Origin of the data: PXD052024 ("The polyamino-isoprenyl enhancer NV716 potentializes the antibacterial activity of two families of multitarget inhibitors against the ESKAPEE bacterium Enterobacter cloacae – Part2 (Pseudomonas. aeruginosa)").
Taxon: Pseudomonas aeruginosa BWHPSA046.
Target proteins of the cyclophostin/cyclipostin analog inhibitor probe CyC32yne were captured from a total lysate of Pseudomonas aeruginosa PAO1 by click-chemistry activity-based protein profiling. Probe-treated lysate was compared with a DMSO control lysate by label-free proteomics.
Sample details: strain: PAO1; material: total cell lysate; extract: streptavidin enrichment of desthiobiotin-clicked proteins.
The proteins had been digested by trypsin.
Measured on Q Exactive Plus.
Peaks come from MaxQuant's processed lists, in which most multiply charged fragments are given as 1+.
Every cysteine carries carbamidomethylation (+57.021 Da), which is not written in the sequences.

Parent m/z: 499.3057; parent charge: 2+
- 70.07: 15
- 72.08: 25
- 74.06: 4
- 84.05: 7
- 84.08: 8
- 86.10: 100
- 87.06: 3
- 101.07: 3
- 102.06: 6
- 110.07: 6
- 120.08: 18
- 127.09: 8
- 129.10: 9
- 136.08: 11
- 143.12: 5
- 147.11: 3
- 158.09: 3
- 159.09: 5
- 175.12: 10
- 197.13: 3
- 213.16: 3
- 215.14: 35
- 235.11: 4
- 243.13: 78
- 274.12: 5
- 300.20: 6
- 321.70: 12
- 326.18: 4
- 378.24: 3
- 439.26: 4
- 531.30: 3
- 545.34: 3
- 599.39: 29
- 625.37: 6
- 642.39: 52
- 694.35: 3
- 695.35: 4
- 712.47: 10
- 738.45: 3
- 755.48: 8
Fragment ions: imm P 70.07; imm E-H2O 84.05; imm K-NH3 84.08; imm L/I 86.10; imm E 102.06; y1-H2O+ 129.10; y1+ 147.11; a2+ 215.14; b2+ 243.13; y6++ 321.70; internal-PGK[+43.0058] 326.18; y7++ 378.24; internal-LPGK[+43.0058] 439.26; y5+ 545.34; y6-NH3+ 625.37; y6+ 642.39; y7-NH3+ 738.45; y7+ 755.48
Peptide matches:
1) IELPGK[+43.0058]LGK | 85%
Modifications: carbamylation on K6
Monoisotopic mass: 996.5968 Da
Error: +0.1 ppm
Matched intensity: 68%
Cleavages seen: 4 of 8
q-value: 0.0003
Neutral mass: 996.597 Da
Order not shown by the fragments: I1-E2, G5-G8